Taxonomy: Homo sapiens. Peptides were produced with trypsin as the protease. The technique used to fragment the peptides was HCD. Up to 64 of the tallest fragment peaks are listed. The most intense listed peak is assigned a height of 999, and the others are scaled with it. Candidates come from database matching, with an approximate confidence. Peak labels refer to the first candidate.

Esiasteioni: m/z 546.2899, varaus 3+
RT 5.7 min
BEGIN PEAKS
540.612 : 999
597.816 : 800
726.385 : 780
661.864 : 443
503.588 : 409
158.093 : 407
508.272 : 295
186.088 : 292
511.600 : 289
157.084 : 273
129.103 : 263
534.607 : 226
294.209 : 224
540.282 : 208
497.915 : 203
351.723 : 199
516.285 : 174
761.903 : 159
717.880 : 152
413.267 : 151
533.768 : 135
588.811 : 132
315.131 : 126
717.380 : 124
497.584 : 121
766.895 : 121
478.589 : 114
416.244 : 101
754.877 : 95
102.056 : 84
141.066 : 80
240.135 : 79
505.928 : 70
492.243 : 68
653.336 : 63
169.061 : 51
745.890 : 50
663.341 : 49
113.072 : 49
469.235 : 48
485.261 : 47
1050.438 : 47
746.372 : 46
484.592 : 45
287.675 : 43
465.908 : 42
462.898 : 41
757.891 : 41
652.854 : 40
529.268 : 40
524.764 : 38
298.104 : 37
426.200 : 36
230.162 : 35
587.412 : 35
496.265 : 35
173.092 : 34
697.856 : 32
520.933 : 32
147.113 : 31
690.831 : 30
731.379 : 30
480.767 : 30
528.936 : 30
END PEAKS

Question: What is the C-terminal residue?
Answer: Lysine, i.e. K.

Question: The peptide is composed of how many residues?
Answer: 13 residues.

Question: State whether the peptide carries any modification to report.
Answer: No, none to report.

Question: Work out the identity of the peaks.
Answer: 147.113 [y(1)+ +K], 587.412 [y(4)+ +RRK], 294.209 [y(4)++], 351.723 [y(5)++ +D], 416.244 [y(6)++ +E], 480.767 [y(7)++ +E], 516.285 [y(8)++ +A], 597.816 [y(9)++ +Y], 661.864 [y(10)++ +K], 726.385 [y(11)++ +E], 484.592 [y(11)+++], 761.903 [y(12)++ +A], 508.272 [y(12)+++], 186.088 [b(2)+ +NA], 315.131 [b(3)+ +E], 1050.438 [b(9)+], 129.103 [y(1)-H2O+], 588.811 [y(9)-H2O++], 652.854 [y(10)-H2O++], 717.380 [y(11)-H2O++], 169.061 [b(2)-NH3+], 298.104 [b(3)-NH3+], 426.200 [b(4)-NH3+], 158.093 [a(2)+], 540.282 [prec-H2O+++], 540.612 [prec-NH3+++], 492.243 [int(AEKY)], 102.056 [imm(E)], 717.880 [y(11)-H2O++ 13C]

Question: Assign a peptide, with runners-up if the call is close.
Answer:
- NAEKYAEEDRRKK, firm, 99%